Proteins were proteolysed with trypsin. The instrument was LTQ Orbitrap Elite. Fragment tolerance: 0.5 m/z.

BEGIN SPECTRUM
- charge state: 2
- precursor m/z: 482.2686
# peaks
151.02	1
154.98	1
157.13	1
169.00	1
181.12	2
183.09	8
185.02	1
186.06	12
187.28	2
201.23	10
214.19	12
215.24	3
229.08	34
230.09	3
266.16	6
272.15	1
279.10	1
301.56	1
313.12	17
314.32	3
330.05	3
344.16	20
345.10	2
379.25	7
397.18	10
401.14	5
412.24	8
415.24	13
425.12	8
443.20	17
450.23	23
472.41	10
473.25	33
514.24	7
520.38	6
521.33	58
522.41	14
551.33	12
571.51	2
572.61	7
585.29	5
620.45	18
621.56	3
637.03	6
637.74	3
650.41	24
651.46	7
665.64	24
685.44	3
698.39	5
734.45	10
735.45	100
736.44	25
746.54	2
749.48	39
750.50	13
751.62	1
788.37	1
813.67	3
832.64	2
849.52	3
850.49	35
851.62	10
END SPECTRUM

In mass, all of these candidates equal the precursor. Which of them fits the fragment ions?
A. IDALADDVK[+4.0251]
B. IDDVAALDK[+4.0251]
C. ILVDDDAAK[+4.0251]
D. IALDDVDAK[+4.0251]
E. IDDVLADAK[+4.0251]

Answer: B
In terms of matched b and y ions, the counts are 6 for A, 15 for B, 3 for C, 5 for D and 9 for E.

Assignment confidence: 99%
Assignments: 201.23: a2 | 229.08: b2 | 266.16: y2 | 344.16: b3 | 379.25: y3 | 415.24: a4 | 425.12: b4-H2O | 443.20: b4 | 450.23: y4 | 473.25: precursor-H2O²⁺ | 514.24: b5 | 521.33: y5 | 522.41: y5 13C | 585.29: b6 | 620.45: y6 | 621.56: y6 13C | 698.39: b7 | 735.45: y7 | 736.44: y7 13C | 850.49: y8 | 851.62: y8 13C